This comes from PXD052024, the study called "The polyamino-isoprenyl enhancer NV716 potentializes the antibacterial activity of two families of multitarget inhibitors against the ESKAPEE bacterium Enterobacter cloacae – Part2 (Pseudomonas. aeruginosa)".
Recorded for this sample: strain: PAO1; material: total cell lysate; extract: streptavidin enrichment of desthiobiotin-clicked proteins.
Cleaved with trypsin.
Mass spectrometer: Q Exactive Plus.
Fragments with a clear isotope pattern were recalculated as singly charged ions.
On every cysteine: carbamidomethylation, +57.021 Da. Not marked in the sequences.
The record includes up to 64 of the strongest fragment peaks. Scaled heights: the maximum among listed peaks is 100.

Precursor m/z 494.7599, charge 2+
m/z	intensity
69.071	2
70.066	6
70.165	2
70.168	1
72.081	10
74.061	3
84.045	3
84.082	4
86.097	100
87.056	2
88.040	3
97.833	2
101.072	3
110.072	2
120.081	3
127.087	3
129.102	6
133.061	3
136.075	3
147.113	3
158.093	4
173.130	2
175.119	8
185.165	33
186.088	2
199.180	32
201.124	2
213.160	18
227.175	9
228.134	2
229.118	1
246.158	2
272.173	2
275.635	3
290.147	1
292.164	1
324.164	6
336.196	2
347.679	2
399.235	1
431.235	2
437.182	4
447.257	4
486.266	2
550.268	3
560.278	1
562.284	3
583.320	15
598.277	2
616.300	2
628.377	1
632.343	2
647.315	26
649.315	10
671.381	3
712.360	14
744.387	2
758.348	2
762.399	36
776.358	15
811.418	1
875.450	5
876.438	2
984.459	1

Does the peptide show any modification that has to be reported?
Yes, it carries oxidation on M6.

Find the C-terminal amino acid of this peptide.
Residue: arginine (R).

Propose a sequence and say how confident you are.
IVEPLM[Oxidation]DR
Assignment confidence: 99%

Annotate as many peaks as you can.
86.10: imm. L/I, 185.17: a2, 647.32: y5, 213.16: b2, 776.36: y6, 583.32: y5-CH4SO, 712.36: y6-CH4SO, 72.08: imm. V, 175.12: y1, 324.16: y5^2+, 70.07: imm. P, 437.18: y3, 158.09: y1-NH3, 84.05: imm. E-H2O, 88.04: imm. D, 275.64: y4^2+, 550.27: y4, 486.27: y4-CH4SO, 758.35: y6-H2O, 201.12: internal-VE-CO, 290.15: y2, 229.12: internal-VE, 292.16: y5-CH4SO^2+

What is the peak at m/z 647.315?
The peak at m/z 647.315 is assigned to y5, which represents the last 5 residues (PLMDR), charge 1+.

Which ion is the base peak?
At m/z 86.097 the ion is imm. L/I, which denotes the immonium ion of leucine or isoleucine.

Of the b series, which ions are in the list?
b2.

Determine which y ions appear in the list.
y1, y2, y3, y4, y5 and y6.